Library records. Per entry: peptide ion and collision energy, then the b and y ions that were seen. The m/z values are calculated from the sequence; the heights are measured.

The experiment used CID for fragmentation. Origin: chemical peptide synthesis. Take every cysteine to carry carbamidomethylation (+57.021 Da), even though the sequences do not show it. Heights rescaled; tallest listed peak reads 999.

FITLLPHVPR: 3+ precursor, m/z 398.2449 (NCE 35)
261.1598 130 b2+
272.1717 10 y2+
303.1795 50 y5++
359.7216 40 y6++
371.2401 10 y3+
416.2636 30 y7++
466.7874 999 y8++
523.3295 30 y9++
605.3518 50 y5+

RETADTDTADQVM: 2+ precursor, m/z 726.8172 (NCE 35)
249.1267 20 y2+
458.2358 20 b4+
492.2122 10 y4+
538.7281 60 b10++
573.2627 40 b5+
602.7574 310 b11++
652.2917 999 b12++
664.2971 20 y6+
674.3104 30 b6+
789.3373 50 b7+
880.3717 20 y8+
890.3850 50 b8+
961.4221 110 b9+
1076.4491 50 b10+
1204.5077 140 b11+
1303.5760 10 b12+

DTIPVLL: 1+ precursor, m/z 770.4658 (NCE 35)
245.1860 30 y2+
330.1660 10 b3+
427.2187 20 b4+
441.3072 999 y4+
526.2871 140 b5+
554.3912 40 y5+
639.3712 659 b6+
655.4389 20 y6+

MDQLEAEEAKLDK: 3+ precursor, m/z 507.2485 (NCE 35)
247.0747 70 b2+
287.6816 10 y5++
352.2029 10 y6++
375.1333 80 b3+
452.2427 110 y8++
488.2173 30 b4+
516.7640 60 y9++
573.2608 300 b10++
574.3559 50 y5+
617.2599 20 b5+
629.8029 90 b11++
637.3353 330 y11++
687.3163 30 b12++
688.2971 10 b6+
694.8488 999 y12++
703.3985 10 y6+
903.4782 10 y8+

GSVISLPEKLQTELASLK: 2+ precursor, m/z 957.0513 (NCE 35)
347.2289 39 y3+
418.2660 26 y4+
444.2453 26 b5+
512.8055 13 b10++
531.3501 52 y5+
557.3293 39 b6+
565.8426 13 y10++
630.3639 13 y11++
654.3821 13 b7+
660.3926 39 y6+
678.8903 143 y12++
735.4323 91 y13++
748.4219 52 b14++
761.4404 39 y7+
778.9484 91 y14++
783.4247 39 b8+
827.4565 52 b16++
835.4904 130 y15++
883.9985 52 b17++
885.0246 65 y16++
889.4989 78 y8+
911.5197 65 b9+
1002.5830 104 y9+
1024.6038 39 b10+
1130.6780 78 y10+
1152.6624 39 b11+
1253.7100 13 b12+
1259.7206 26 y11+
1356.7733 999 y12+
1382.7526 39 b13+
1469.8574 52 y13+
1495.8367 26 b14+
1556.8894 117 y14+
1566.8738 52 b15+
1653.9058 26 b16+
1669.9735 13 y15+
1766.9899 39 b17+